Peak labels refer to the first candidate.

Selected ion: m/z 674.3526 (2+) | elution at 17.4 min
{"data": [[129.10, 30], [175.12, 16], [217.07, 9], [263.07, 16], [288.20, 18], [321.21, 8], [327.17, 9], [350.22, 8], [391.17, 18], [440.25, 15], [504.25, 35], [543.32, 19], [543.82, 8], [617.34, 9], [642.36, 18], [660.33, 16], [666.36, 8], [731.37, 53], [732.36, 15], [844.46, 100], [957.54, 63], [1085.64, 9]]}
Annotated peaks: 175.12 -> y1 +R, 288.20 -> y2 +I, 660.33 -> y5 +NEE, 731.37 -> y6 +A, 844.46 -> y7 +L, 957.54 -> y8 +I, 1085.64 -> y9 +K, 543.32 -> y9++, 263.07 -> b2 +M[Oxidation]D, 391.17 -> b3 +K, 504.25 -> b4 +I, 617.34 -> b5 +L, 327.17 -> b3-CH4SO, 440.25 -> b4-CH4SO, 642.36 -> p-CH4SO++
Sequences that fit:
#1 M[Oxidation]DKILANEEIR	very high
Error: +3.1 ppm
Cleavages seen: 7 of 10
Precursor neutral mass: 1346.691 Da
Order taken from the database: M1-D2, N7-E9

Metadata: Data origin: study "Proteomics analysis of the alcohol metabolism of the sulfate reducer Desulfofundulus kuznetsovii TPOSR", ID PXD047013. Organism(s): Desulfofundulus sp. TPOSR. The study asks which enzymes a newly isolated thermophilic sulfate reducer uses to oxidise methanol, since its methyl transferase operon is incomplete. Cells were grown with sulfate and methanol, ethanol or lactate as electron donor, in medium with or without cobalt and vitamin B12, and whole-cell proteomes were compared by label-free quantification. Sample details: strain: TPOSR (DSM 110707); genome: GCF_011393055.1; material: cells; treatment: lactate (20 mM) as electron donor; time: mid-exponential phase. Digested with trypsin. MS instrument: Orbitrap Exploris 480 | fragmentation: HCD.